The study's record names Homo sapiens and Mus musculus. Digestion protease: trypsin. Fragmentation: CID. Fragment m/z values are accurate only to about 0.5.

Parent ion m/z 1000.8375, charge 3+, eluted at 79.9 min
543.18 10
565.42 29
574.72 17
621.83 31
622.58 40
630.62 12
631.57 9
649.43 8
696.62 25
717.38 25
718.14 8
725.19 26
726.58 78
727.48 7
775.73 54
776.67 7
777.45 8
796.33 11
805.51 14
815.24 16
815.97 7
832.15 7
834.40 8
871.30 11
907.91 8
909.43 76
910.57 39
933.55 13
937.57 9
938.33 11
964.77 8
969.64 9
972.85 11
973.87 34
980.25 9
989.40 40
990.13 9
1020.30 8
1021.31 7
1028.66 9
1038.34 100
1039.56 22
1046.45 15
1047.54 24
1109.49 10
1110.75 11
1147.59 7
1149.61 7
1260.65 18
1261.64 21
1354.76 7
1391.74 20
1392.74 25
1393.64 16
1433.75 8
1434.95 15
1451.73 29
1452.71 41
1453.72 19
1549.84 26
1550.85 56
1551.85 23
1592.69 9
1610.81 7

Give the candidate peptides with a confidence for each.
[+229.1629]-TIDC[+57.0215]DVITLMGTPSGTAEPYDGTK[+229.1629]
Certainty: 0.99

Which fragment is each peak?
y_4+: 649.43
y_6+: 909.43
y_7+: 1038.34
y_8+: 1109.49
y_11+: 1354.76
y_12+: 1451.73
y_12++: 726.58
y_14++: 805.51
y_15++: 871.30
b_5+: 834.40
b_6+: 933.55
b_8+: 1147.59
b_9+: 1260.65
b_10+: 1391.74
b_12+: 1549.84
b_12++: 775.73
y_12-H2O+: 1433.75
y_12-H2O++: 717.38
b_16-H2O++: 937.57
b_7+ or b_18++: 1046.45
y_6+ isotope: 910.57

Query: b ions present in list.
b5, b6, b8, b9, b10 and b12.

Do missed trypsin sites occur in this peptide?
No site was missed.

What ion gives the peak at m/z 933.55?
m/z: 933.55 | Ion: b_6+ | Description: the first 6 residues (TIDCDV), charge 1+

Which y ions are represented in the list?
y4, y6, y7, y8, y11, y12, y14 and y15.